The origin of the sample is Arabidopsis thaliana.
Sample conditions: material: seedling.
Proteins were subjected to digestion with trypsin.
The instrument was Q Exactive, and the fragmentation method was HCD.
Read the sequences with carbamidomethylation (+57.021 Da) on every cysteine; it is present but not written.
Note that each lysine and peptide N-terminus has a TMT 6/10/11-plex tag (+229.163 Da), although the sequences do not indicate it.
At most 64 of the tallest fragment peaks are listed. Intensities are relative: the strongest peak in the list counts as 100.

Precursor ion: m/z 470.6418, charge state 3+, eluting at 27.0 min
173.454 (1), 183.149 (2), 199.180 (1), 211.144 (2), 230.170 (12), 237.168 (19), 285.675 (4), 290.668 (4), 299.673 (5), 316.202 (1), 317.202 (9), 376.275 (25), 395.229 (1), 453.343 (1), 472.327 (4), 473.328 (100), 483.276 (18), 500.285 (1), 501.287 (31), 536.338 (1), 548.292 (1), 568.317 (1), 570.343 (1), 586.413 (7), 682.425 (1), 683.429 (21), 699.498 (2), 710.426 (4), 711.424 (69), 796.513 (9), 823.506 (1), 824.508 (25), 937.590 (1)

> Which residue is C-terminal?
K, that is, lysine.

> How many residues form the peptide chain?
9 residues.

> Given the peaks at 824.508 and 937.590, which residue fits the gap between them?
The gap is 113.082, which matches leucine or isoleucine (L/I), residue mass 113.084.

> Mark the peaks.
mz,ion
376.275,y1
473.328,y2
237.168,y2++
586.413,y3
699.498,y4
317.202,b1
501.287,b3
711.424,b5
824.508,b6
937.590,b7
483.276,b3-H2O
683.429,a5
796.513,a6
183.149,int. PL-CO
211.144,int. PL
395.229,int. PSPL
230.170,cleaved tag

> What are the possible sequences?
SPSPLLLPK
Est. probability: 0.99

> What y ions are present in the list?
y1, y2, y3 and y4.

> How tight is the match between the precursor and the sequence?
Error -1.7 ppm vs. calculated m/z 470.6426.

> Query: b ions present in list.
b1, b3, b5, b6 and b7.

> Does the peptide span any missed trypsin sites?
Count: 0.